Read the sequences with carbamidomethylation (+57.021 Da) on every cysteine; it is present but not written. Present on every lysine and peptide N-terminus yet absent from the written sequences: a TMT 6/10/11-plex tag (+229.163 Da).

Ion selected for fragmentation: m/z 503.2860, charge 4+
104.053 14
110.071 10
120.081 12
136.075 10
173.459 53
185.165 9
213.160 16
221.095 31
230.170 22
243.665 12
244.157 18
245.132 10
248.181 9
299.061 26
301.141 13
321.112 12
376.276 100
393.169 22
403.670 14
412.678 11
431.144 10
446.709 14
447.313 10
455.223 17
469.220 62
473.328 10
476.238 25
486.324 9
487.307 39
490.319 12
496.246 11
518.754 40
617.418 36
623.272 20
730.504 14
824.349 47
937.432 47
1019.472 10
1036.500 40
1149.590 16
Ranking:
  MDM[Oxidation]SNIVLMLIQK - 0.95
PTMs: oxidation on M3
Molecular formula: C82[13C]8H158N18[15N]2O24S3
Calculated monoisotopic mass: 2009.1129 Da
Precursor error: +1.0 ppm
Intensity explained: 54%
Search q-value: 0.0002
Fragment assignments: 376.276 = y1, 824.349 = b5, 937.432 = b6, 1036.500 = b7, 487.307 = y2-17, 617.418 = y3, 476.238 = b2, 230.170 = whole tag, 623.272 = b3, 244.157 = y2-17(2+), 1149.590 = b8, 213.160 = IV internal, 104.053 = immonium M, 730.504 = y4, 245.132 = LM internal, 1019.472 = b7-17, 486.324 = y2-18, 185.165 = IV-28 internal

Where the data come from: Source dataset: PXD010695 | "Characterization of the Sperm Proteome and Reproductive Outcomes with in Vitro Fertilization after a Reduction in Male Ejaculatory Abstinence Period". The biological source of the sample is Homo sapiens. Protein digestion was performed with trypsin. Measured on Orbitrap Fusion (HCD).